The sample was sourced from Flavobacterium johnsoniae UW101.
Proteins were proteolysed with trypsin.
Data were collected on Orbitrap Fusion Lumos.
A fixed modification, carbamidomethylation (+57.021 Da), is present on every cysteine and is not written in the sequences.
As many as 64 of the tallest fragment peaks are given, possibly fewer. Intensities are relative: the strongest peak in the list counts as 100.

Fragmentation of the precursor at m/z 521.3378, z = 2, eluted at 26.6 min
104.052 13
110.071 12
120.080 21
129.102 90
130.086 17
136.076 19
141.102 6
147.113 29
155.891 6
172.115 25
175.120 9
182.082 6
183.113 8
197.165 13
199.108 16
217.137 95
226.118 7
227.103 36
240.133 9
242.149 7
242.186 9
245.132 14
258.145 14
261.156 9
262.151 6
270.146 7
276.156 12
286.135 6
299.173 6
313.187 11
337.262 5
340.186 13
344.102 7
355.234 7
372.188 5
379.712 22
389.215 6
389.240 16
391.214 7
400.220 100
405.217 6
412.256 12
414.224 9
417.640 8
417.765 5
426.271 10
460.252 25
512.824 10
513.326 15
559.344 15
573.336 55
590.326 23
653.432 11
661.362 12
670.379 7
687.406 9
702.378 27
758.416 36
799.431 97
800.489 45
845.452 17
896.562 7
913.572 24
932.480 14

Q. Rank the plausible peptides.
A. KLLQAVLEK
Certainty: 99%
Not ruled out: none found

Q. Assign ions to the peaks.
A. 129.102 is y1-H2O | 130.086 is y1-NH3 | 147.113 is y1 | 242.186 is b2 | 258.145 is y2-H2O | 276.156 is y2 | 337.262 is b3-H2O | 389.240 is y3 | 512.824 is precursor-NH3^2+ | 559.344 is y5 | 653.432 is b6 | 670.379 is y6-NH3 | 687.406 is y6 | 800.489 is y7 | 913.572 is y8

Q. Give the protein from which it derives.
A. Saccharopine dehydrogenase [NAD(+), L-lysine-forming] (Fjoh_4787, A5FAH7), residues 100 to 108.

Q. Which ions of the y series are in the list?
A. y1, y2, y3, y5, y6, y7 and y8.

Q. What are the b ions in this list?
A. b2 and b6.